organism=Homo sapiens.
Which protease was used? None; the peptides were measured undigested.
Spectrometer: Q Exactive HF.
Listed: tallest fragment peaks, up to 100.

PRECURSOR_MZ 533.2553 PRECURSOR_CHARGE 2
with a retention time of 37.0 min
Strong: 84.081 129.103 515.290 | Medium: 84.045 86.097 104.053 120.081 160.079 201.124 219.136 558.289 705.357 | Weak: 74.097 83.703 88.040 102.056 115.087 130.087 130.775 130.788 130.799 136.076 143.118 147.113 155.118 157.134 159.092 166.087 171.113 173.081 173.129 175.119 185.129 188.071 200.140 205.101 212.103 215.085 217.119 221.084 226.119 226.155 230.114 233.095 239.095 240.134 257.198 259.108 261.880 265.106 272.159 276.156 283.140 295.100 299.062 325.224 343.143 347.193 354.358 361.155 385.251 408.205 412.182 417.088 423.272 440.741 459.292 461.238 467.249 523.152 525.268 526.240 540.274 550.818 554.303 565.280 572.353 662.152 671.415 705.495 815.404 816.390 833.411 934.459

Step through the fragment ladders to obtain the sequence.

At charge 2+, a precursor m/z of 533.2553 gives a neutral mass of 1064.496 Da.

y-ion series, C-terminus onward, starting at 19.018 (water plus a proton):
y1 147.113: +128.095 = K
y2 276.156: +129.043 = E
y3 347.193: +71.037 = A
y4 461.238: +114.045 = N
y5 558.289: +97.051 = P
y6 705.357: +147.068 = F
y7 833.411: +128.054 = Q
y8 934.459: +101.048 = T
Going from the last y ion to the whole peptide (MH+): 131.04 = M

Reading from the N-terminal end, the b series starts at a proton (1.007):
b2 233.095: +232.088 = a gap consistent with M + T
b3 361.155: +128.060 = Q

matched_peptide = MTQFPNAEK; calculated_mass = 1064.496 Da.

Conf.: 0.99
Assignments:
147.113	y1
276.156	y2
347.193	y3
461.238	y4
558.289	y5
705.357	y6
833.411	y7
934.459	y8
233.095	b2
361.155	b3
129.103	y1-18
130.087	y1-17
540.274	y5-18
815.404	y7-18
816.390	y7-17
408.205	y7-18^2
215.085	b2-18
343.143	b3-18
205.101	a2
283.140	internal-PNA
412.182	internal-PNAE
84.045	Imm-E-18
84.081	Imm-K-17
102.056	Imm-E
104.053	Imm-M
120.081	Imm-F